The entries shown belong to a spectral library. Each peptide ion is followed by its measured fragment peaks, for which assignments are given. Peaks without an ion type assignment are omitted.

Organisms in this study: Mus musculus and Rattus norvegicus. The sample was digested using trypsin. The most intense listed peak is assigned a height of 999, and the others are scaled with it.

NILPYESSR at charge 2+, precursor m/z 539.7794
102.055 203 E immonium
136.076 47 Y immonium
175.120 141 y1
189.087 91 int(ES-CO)
199.072 48 int(ES-H2O)
200.139 919 a2
217.083 51 int(ES)
228.134 442 b2
262.151 74 y2
341.219 120 b3
349.182 95 y3
369.675 155 y6++
478.227 47 y4
641.289 111 y5
720.330 38 y6-H2O
721.317 49 y6-NH3
738.340 999 y6
833.407 37 y7-H2O
851.424 355 y7
Est. probability: 99%